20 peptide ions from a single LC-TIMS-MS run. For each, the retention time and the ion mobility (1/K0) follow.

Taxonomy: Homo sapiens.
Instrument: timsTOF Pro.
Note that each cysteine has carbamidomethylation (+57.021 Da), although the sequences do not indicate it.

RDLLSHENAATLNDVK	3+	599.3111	37.4	0.882
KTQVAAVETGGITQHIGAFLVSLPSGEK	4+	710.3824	79.2	0.982
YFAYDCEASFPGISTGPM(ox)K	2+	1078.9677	69.1	1.205
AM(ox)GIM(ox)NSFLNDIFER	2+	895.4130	88.8	1.109
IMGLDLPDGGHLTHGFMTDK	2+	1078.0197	71.7	1.244
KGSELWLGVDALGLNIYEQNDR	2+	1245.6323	90.0	1.301
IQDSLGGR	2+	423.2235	21.1	0.774
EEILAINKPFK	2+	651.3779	50.4	0.977
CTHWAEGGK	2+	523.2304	1.8	0.840
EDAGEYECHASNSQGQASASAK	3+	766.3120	21.9	0.914
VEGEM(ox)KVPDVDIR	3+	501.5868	39.0	0.829
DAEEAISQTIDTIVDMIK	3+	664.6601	114.6	0.893
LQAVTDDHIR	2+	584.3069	27.2	0.911
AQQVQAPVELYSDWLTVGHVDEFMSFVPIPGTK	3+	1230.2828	108.4	1.176
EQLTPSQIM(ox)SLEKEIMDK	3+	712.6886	90.1	0.915
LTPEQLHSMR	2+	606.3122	30.2	0.953
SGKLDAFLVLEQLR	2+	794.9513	81.7	1.082
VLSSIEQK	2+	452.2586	23.9	0.804
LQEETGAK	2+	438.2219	1.4	0.785
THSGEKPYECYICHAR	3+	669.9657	26.3	0.917